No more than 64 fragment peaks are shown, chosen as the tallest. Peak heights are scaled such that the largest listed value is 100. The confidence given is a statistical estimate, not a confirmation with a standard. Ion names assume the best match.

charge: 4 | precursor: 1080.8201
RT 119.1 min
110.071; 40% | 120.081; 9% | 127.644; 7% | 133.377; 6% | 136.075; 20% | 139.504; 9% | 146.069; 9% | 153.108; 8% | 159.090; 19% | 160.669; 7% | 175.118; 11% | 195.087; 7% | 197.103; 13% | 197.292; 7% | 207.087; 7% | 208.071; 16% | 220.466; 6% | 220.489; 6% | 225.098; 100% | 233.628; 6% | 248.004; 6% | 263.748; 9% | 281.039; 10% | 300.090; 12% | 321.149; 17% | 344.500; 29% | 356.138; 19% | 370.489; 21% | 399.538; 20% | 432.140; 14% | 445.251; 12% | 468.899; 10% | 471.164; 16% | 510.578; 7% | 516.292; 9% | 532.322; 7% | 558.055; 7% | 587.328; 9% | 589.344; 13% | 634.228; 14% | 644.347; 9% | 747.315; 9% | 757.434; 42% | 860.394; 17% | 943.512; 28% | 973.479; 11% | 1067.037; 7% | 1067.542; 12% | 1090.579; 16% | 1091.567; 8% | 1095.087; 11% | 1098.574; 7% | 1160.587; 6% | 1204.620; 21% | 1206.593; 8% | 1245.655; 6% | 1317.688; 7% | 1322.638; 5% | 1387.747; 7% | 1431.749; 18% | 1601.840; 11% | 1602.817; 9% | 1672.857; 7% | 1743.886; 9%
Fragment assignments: y1 +R = 175.118; y4 +PIF = 532.322; y5 +G = 589.344; y7 +PA = 757.434; y8 +W = 943.512; y9 +F = 1090.579; y10 +N = 1204.620; y12 +NL = 1431.749; y14 +GI = 1601.840; b2 +SH = 225.098; b3 +M = 356.138; b4 +D = 471.164; b5 +Y = 634.228; b6 +L = 747.315; b7 +L = 860.394; b8 +L = 973.479; b11 +SYV = 1322.638; b18++ = 1067.037; b2-H2O = 207.087; a2 = 197.103; internal PPHI = 445.251; internal PPHIA = 516.292; internal PPHIAA = 587.328; imm(H) = 110.071; imm(F) = 120.081; imm(Y) = 136.075; imm(W) = 159.090; b18++ 13C = 1067.542
ID: SHMDYLLLSYVLYHQGLVPPHIAAGINLNFWPAGPIFR (prob. 99%)
Mods: none; Theoretical neutral mass: 4319.2506 Da; Intensity explained: 59%; Bonds covered: 18 of 37; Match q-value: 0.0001; From protein: Glycerol-3-phosphate acyltransferase (plsB, P58130); Neutral mass: 4319.251 Da; Order taken from the database: S1-H2, S9-V11, L12-V18, P19-A24, G25-I26, N27-L28, P32-A33, P35-F37

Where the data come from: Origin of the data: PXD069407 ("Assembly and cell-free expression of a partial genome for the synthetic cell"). Recorded for this sample: material: cell-free expression reaction (PURE system); time: 16 h at 37 °C; extract: tryptic digest. Protease: trypsin. Instrument of acquisition: Q Exactive.